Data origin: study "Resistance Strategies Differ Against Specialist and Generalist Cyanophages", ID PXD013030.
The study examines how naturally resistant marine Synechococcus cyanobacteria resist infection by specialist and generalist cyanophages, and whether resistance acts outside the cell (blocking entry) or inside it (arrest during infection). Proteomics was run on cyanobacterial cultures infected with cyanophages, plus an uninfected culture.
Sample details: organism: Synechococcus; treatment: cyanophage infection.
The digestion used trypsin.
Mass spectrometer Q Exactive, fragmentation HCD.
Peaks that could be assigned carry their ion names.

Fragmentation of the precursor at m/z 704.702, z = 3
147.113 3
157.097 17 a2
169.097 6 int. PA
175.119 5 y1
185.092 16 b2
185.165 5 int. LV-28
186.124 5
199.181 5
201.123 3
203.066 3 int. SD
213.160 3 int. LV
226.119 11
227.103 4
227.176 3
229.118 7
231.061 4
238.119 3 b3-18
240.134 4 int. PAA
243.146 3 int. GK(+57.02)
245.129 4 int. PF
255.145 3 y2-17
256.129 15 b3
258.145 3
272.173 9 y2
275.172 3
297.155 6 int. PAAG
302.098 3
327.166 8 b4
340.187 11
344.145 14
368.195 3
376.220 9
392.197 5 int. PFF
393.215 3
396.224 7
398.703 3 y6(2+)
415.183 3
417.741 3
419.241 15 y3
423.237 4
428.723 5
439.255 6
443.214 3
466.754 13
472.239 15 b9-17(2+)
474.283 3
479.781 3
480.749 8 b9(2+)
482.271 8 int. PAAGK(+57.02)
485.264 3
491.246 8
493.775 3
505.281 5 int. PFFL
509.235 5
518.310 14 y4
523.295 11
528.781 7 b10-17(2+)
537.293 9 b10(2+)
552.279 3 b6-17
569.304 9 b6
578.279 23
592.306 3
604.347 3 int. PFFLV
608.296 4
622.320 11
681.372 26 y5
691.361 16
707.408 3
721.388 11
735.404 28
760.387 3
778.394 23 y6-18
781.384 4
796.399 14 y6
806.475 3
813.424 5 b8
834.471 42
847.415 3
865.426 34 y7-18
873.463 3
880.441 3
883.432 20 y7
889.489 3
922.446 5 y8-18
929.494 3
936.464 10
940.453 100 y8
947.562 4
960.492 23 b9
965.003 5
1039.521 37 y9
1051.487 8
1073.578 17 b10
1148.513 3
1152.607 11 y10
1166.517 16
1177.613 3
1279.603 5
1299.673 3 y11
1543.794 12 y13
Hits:
1) SPAAGK(+57.02)PFFLVGSDYVFPR (75%)
2) something else (25%)